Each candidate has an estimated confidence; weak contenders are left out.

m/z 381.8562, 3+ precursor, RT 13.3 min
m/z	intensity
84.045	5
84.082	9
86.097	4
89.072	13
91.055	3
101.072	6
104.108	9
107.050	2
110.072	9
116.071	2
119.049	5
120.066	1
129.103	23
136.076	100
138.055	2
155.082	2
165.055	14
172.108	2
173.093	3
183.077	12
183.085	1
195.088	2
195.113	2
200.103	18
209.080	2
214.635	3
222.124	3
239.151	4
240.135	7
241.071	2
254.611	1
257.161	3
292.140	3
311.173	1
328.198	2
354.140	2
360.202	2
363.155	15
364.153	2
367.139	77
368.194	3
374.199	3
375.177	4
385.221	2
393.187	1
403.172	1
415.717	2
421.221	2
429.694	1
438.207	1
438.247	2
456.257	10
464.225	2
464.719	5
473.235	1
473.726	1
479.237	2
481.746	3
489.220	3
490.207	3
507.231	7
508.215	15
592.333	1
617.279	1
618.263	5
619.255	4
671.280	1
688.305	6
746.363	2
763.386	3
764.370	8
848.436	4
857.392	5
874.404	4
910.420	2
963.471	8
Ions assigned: [(688.305, "y6"), (200.103, "b2 +AQ"), (328.198, "b3 +K"), (456.257, "b4 +Q"), (374.199, "b7^2+ +PGH"), (848.436, "b8 +T"), (481.746, "b9^2+ +N"), (671.280, "y6-NH3"), (464.225, "y8-NH3^2+"), (183.077, "b2-NH3"), (311.173, "b3-NH3"), (438.247, "b4-H2O"), (415.717, "b8-H2O^2+"), (473.235, "b9-NH3^2+"), (172.108, "a2"), (292.140, "int(PGH)"), (385.221, "int(QKQ)"), (393.187, "int(PGHT)"), (507.231, "int(PGHTN)"), (84.045, "immonium Q-NH3"), (84.082, "immonium K-NH3"), (101.072, "immonium Q"), (110.072, "immonium H"), (136.076, "immonium Y")]
Matches:
1) AQKQPGHTNY (high)
PTMs: none | Calculated monoisotopic mass: 1142.5469 Da | Precursor error: -0.1 ppm | Share of listed intensity explained: 42% | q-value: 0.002 | Species: Homo sapiens | Measured neutral mass: 1142.547 Da | Order not fixed by the main ion series: A1-Q2, P5-H7

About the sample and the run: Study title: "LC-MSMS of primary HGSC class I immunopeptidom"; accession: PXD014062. Organism(s): Homo sapiens. The sample: material: ovarian tumor tissue; clinical group: high-grade serous ovarian carcinoma; extract: MHC class I immunoprecipitated peptides (W6/32). The experiment did not involve protease digestion of the sample. The mass spectrometer used for acquisition was Q Exactive HF.